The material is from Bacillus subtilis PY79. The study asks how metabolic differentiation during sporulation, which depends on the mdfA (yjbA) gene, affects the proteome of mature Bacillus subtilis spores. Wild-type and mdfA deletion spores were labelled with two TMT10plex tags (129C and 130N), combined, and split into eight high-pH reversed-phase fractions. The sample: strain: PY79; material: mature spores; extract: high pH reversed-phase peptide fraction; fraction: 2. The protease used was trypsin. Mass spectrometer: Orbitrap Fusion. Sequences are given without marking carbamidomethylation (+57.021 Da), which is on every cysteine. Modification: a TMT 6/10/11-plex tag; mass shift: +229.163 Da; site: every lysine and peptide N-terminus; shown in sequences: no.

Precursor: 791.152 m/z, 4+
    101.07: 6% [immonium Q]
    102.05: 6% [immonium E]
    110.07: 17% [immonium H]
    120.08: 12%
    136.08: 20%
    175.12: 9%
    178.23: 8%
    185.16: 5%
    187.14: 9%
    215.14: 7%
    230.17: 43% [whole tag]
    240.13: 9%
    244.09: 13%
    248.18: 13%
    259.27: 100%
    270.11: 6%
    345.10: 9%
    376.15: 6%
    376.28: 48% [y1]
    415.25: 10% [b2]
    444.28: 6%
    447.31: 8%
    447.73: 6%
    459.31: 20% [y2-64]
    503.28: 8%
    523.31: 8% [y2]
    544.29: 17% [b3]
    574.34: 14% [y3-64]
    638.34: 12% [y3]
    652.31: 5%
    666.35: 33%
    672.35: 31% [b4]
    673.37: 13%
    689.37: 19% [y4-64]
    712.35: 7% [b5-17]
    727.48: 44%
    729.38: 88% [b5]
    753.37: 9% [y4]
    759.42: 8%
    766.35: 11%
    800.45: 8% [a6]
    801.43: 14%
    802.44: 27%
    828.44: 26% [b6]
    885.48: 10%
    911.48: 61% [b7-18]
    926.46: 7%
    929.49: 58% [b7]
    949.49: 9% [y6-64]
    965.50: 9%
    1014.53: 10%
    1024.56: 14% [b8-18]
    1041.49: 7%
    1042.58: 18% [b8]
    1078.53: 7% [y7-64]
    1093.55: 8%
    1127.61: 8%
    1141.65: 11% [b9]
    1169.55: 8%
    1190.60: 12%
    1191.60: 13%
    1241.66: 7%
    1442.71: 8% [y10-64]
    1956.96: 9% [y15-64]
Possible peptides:
1) ANEQGVTLVINTDAHNIEM(ox)LDDM(ox)K - secure
Formula: C127[13C]8H223N33[15N]2O47S2
Theoretical neutral mass: 3160.5786 Da
Source protein: DNA polymerase/3'-5' exonuclease PolX (polX, P94544)
Residues: 514-537
Measured neutral mass: 3160.579 Da
Order not shown by the fragments: A1-N2, I10-L20